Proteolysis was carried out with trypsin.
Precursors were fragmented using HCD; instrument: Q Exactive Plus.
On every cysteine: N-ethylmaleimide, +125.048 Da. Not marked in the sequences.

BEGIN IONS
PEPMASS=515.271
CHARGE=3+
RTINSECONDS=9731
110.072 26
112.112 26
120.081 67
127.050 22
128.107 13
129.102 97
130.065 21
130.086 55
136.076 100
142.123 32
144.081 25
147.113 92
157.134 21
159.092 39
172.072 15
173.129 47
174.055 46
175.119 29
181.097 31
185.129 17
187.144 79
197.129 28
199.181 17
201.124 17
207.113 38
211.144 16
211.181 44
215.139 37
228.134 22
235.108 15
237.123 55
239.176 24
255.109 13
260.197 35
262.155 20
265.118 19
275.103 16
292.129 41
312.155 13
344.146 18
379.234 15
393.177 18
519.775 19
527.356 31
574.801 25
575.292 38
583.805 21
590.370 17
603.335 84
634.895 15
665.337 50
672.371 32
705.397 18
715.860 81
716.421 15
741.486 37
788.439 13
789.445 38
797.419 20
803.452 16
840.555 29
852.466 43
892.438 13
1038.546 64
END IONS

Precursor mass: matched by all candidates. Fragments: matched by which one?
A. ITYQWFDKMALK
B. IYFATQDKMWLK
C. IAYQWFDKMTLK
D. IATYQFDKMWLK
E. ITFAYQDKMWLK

The answer is ITYQWFDKMALK, option A. Matched fragment ions of the b and y series: 11 for A, 3 for B, 4 for C, 4 for D and 5 for E.

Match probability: 99%
Peak assignments: imm. F at 120.081, y(1)-H2O+ at 129.102, y(1)-NH3+ at 130.086, imm. Y at 136.076, y(1)+ at 147.113, internal-AL-CO at 157.134, imm. W at 159.092, internal-AL at 185.129, a(2)+ at 187.144, b(2)-H2O+ at 197.129, b(2)+ at 215.139, internal-TY-CO at 237.123, y(2)+ at 260.197, internal-TY at 265.118, internal-YQ at 292.129, internal-TYQ at 393.177, y(8)++ at 519.775, y(9)-H2O++ at 574.801, y(9)-NH3++ at 575.292, y(9)++ at 583.805, y(5)+ at 590.370, y(10)++ at 665.337, y(6)+ at 705.397, y(11)++ at 715.860, y(7)+ at 852.466, y(8)+ at 1038.546